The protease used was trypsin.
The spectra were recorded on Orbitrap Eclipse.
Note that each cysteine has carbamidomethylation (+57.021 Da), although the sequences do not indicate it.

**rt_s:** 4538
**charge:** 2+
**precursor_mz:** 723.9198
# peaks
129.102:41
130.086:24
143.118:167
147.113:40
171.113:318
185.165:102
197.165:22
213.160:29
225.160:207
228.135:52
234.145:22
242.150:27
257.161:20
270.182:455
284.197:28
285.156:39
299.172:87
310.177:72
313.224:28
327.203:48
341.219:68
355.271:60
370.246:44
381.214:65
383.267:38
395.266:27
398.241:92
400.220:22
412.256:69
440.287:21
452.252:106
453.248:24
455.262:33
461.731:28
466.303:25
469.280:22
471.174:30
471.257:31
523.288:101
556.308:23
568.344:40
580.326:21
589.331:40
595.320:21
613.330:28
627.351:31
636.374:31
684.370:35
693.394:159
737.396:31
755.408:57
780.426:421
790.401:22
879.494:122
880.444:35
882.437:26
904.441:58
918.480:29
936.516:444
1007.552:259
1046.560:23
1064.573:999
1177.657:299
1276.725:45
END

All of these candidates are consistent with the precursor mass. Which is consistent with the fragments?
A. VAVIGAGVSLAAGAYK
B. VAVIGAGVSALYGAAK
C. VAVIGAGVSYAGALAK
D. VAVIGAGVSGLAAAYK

Candidate D, VAVIGAGVSGLAAAYK. Series b and y, matched ions: 17 for A, 15 for B, 15 for C and 20 for D.

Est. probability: 99%
Annotated peaks:
mz,ion
129.102,y1-H2O
130.086,y1-NH3
143.118,a2
147.113,y1
171.113,b2
185.165,internal VI-CO
213.160,internal VI
228.135,internal AGV
242.150,internal IGA
270.182,b3
284.197,internal AVI
285.156,internal GAGV
299.172,internal IGAG
310.177,y2
327.203,internal LAAA
341.219,internal AVIG
355.271,a4
381.214,y3
383.267,b4
440.287,b5
452.252,y4
523.288,y5
568.344,b7
580.326,y13-H2O++
589.331,y13++
636.374,y6
693.394,y7
780.426,y8
879.494,y9
936.516,y10
1007.552,y11
1046.560,y12-H2O
1064.573,y12
1177.657,y13
1276.725,y14